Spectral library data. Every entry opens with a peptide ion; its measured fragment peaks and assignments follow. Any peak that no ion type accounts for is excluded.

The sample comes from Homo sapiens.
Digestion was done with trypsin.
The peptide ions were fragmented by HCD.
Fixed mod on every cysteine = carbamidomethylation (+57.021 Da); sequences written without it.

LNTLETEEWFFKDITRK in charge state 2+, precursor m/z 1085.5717
187.146	18	internal TL-CO
211.109	10	b2-NH3
215.141	18	internal TL
216.100	12	internal NT
228.136	67	b2
311.173	52	b3-H2O
329.184	95	b3
344.185	14	internal TLE
404.264	21	y3
414.277	9	a4
424.258	23	b4-H2O
442.268	13	b4
458.228	24	internal NTLE
517.349	67	y4
553.303	13	b5-H2O
571.315	18	b5
632.377	71	y5
654.350	10	b6-H2O
760.473	44	y6
783.402	11	b7-H2O
800.424	16	y12++
864.942	13	y13++
865.436	20	y13++ isotope
907.542	66	y7
912.442	11	b8-H2O
921.485	13	y14++
921.986	21	y14++ isotope
930.448	13	b8
972.004	34	y15++
972.505	47	y15++ isotope
1012.522	19	b16++
1013.015	31	b16++ isotope
1029.029	18	y16++
1054.612	68	y8
1076.570	47	precursor-H2O++
1077.064	100	precursor-NH3++
1240.692	62	y9
1263.601	10	b10
1369.737	49	y10
1370.737	50	y10 isotope
1498.784	33	y11
1582.803	11	y12-NH3
1599.830	56	y12
1600.825	73	y12 isotope
1653.801	16	b13
1711.845	15	y13-NH3
1728.876	42	y13
1729.873	52	y13 isotope
1841.957	10	y14
Confidence: confident

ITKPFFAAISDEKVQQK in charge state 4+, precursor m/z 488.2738
147.112	10	y1
157.133	44	internal AI-CO
185.128	13	internal AI
187.144	23	a2
191.117	12	internal FA-CO
201.123	29	internal IS
212.139	11	internal TK-H2O
215.139	10	b2
217.133	57	internal PF-CO
219.113	9	internal FA
228.134	7	internal VQ
230.150	29	internal TK
245.128	59	internal PF
257.161	8	y2-H2O
258.144	26	y2-NH3
290.150	9	internal FAA
371.217	21	y6-H2O++
371.714	10	y6-NH3++
385.218	21	y3-H2O
386.202	12	y3-NH3
392.196	52	internal PFF
403.231	12	y3
437.735	7	y7++
463.236	20	internal PFFA
481.248	50	y8++
502.299	45	y4
534.271	35	internal PFFAA
537.790	27	y9++
573.308	31	y10++
630.392	11	y5
647.350	19	internal PFFAAI
682.361	9	y12++
759.449	20	y6
804.424	33	y14++
874.465	9	y7
876.486	11	b8
944.468	20	y8-NH3
961.490	100	y8
1145.609	21	y10
Confidence: confident

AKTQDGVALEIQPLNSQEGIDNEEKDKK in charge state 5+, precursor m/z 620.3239
101.072	31	imm. Q
102.056	19	imm. E
129.103	53	y1-H2O
130.087	13	y1-NH3
147.114	21	y1
157.135	22	internal AL-CO
183.151	26	internal PL-CO
185.130	20	internal AL
200.140	11	b2
211.145	14	internal PL
215.140	23	internal LE-CO
216.100	11	internal SQ
225.125	16	internal LE-H2O
242.151	31	internal IQ
243.135	24	internal LE
275.209	43	y2
314.172	21	internal ALE
325.189	23	internal PLN
427.258	10	internal ALEI
507.273	12	b10++
544.275	12	b5
588.302	37	y10++
601.298	22	b6
615.310	35	y16+++
643.818	17	y11-H2O++
652.825	36	y11++
682.357	12	b7-H2O
700.367	47	b7
708.340	22	y12-NH3++
716.854	13	y12++
753.393	11	b8-H2O
760.371	31	y13++
771.405	60	b8
808.879	22	y14-NH3++
817.393	59	y14++
873.927	10	y15++
884.495	19	b9
890.459	12	y7
913.953	27	y16-NH3++
922.461	100	y16++
977.982	14	y17-NH3++
1005.492	17	y8
1013.536	46	b10
1126.611	10	b11
1175.603	11	y10
Confidence: confident